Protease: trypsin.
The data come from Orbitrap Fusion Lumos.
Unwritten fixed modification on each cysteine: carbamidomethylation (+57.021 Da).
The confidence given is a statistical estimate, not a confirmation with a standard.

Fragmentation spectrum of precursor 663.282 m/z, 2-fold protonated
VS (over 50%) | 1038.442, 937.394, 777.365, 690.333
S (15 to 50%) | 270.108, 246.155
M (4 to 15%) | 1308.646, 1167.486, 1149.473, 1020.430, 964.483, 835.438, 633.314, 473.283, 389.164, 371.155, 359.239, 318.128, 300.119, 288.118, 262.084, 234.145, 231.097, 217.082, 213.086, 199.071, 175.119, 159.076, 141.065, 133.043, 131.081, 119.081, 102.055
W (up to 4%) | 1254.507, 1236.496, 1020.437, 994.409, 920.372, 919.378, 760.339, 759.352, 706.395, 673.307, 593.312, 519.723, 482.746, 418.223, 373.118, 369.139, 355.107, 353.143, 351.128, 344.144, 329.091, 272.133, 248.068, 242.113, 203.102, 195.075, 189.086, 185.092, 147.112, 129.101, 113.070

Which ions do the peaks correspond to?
{"175.119": "y1", "246.155": "y2", "359.239": "y3", "473.283": "y4", "633.314": "y5", "690.333": "y6", "777.365": "y7", "937.394": "y8", "1038.442": "y9", "519.723": "y9++", "1167.486": "y10", "1254.507": "y11", "159.076": "b2", "288.118": "b3", "389.164": "b4", "673.307": "y6-NH3", "759.352": "y7-H2O", "760.339": "y7-NH3", "919.378": "y8-H2O", "920.372": "y8-NH3", "1020.437": "y9-H2O", "1149.473": "y10-H2O", "1236.496": "y11-H2O", "141.065": "b2-H2O", "270.108": "b3-H2O", "371.155": "b4-H2O", "131.081": "a2", "189.086": "SE-CO internal", "199.071": "SE-H2O internal", "203.102": "ET-CO internal", "213.086": "ET-H2O internal", "217.082": "SE internal", "231.097": "ET internal", "248.068": "CS internal", "262.084": "TC internal", "300.119": "SET-H2O internal", "318.128": "SET internal", "102.055": "imm. E", "133.043": "imm. C(cam)"}

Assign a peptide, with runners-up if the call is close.
ASETCSGCNIAR
Conf.: very high

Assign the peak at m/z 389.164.
The peak at m/z 389.164 is b4: the first 4 residues (ASET), charge 1+.

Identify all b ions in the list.
b2, b3 and b4.

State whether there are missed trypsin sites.
It has none.